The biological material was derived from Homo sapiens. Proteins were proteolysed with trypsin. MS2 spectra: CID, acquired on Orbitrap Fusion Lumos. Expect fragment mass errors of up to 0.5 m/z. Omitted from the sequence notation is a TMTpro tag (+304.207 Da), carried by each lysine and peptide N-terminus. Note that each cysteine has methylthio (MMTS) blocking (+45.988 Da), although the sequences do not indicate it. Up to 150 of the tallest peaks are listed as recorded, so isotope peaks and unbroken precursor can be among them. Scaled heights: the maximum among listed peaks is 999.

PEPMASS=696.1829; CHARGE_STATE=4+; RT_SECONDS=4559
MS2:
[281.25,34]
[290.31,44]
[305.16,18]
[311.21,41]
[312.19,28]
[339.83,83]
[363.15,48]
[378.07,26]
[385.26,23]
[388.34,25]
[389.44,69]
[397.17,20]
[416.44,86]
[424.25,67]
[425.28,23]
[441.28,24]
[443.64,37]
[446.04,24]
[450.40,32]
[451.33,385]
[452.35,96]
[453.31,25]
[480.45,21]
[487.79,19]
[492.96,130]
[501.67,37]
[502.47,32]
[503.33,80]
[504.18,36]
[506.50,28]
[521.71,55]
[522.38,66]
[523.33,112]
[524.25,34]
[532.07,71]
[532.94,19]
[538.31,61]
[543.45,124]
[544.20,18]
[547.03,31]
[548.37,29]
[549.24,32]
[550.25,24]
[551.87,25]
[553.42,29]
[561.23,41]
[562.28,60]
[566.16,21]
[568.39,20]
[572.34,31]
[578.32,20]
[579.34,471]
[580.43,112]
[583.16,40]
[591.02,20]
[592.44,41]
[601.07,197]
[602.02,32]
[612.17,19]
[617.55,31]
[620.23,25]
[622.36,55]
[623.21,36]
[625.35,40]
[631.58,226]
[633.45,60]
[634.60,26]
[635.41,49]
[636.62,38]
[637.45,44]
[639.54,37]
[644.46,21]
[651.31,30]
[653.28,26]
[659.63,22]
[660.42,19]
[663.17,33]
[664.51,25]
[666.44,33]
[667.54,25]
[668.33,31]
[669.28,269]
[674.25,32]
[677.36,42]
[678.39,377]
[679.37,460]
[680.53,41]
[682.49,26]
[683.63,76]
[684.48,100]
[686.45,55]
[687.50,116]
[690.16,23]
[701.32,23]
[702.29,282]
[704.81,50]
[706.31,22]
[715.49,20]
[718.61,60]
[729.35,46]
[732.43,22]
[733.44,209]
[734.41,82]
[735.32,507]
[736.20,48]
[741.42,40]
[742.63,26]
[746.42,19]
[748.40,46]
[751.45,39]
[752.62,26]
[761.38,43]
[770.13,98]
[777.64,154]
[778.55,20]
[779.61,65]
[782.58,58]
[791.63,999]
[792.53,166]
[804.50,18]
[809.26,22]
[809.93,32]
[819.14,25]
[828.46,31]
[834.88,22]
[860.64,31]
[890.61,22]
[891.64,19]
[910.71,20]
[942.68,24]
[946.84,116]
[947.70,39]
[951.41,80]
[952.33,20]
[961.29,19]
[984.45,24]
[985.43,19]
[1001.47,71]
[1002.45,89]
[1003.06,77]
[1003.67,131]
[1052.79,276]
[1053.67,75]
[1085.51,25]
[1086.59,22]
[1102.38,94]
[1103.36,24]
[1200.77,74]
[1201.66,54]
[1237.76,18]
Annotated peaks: y1 +K (451.33), y2 +Q (579.34), y3 +V (678.39), y3++ (339.83), y4 +V (777.64), y5 +I (890.61), y8 +PNV (1200.77), y8++ (601.07), b4 (733.44), b9++ (791.63), b12++ +PNV (946.84), b14++ +IV (1052.79), b15++ +V (1102.38), y1 iso1 (452.35), y2 iso1 (580.43), b4 iso1 (734.41), y4 iso1 (778.55), y8 iso1 (1201.66)
Top hit: ITTIPMTSKPNVIVVQK
ID confidence: firm
PTMs: only the fixed ones
Precursor mass error: +0.2 ppm
Protein match: BRCA2-interacting transcriptional repressor EMSY (EMSY, Q7Z589)
Measured neutral mass: 2780.702 Da
Order not fixed by the main ion series: I1-I4, P5-K9, P10-V12